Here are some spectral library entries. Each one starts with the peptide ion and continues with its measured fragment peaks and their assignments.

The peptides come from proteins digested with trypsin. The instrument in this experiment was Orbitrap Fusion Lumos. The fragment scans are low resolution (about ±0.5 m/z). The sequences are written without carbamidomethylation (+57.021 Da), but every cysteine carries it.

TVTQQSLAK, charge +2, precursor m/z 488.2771
(173.10;304) a2+
(201.14;90) b2+
(218.21;20) y2+
(221.22;22)
(230.23;17)
(328.98;10)
(331.32;12)
(337.92;15)
(349.10;12)
(358.20;15)
(379.54;25)
(388.31;63) y7++
(400.29;12)
(412.29;13)
(418.36;46) y4+
(427.31;17)
(428.66;20)
(429.29;20)
(435.05;18)
(445.25;15)
(449.01;31)
(466.54;10)
(470.48;22)
(479.37;129) parent-H2O++
(499.34;13)
(508.08;23)
(522.28;14)
(528.38;18)
(529.36;33) y5-NH3+
(540.34;26) b5-H2O+
(546.37;104) y5+
(558.38;39) b5+
(575.28;19)
(593.48;11)
(608.04;43)
(611.44;22)
(629.38;21)
(646.40;13)
(656.39;16)
(657.34;35) y6-NH3+
(674.42;104) y6+
(722.45;10)
(731.51;13)
(740.48;16)
(747.40;31)
(757.44;38) y7-H2O+
(758.38;16)
(775.45;999) y7+
(785.40;14)
(874.49;21) y8+
Certainty: 0.99

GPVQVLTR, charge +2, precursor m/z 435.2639
(155.14;161) b2+
(169.19;32)
(175.22;56) y1+
(197.24;20)
(226.23;60) a3+
(228.27;25)
(236.22;15)
(253.55;11)
(254.21;75) b3+
(259.27;21) y2-NH3+
(271.24;30)
(276.24;61) y2+
(288.26;11)
(299.93;36)
(308.48;11)
(320.19;21)
(325.25;36)
(327.28;11)
(334.59;17)
(337.31;23)
(354.34;14)
(365.22;25) b4-NH3+
(371.43;13)
(372.28;23) y3-NH3+
(377.42;23)
(382.33;51) b4+
(388.71;12)
(389.32;223) y3+
(398.42;40)
(406.96;115) y7++
(412.44;12)
(413.48;12)
(416.36;12)
(417.46;32)
(418.32;16)
(425.52;15)
(426.47;33)
(442.47;12)
(453.34;26) a5+
(464.45;15)
(471.40;15)
(481.33;24) b5+
(488.35;452) y4+
(503.29;15)
(520.35;12)
(546.37;14)
(555.42;17)
(558.39;17)
(564.59;11)
(572.47;11)
(581.45;13)
(587.52;12)
(598.48;64) y5-H2O+
(599.41;169) y5-NH3+
(616.42;999) y5+
(627.39;19)
(656.41;20)
(667.40;18)
(668.41;43)
(680.41;28)
(698.48;48) y6-NH3+
(715.46;577) y6+
(725.47;28)
(771.46;17)
Certainty: 0.99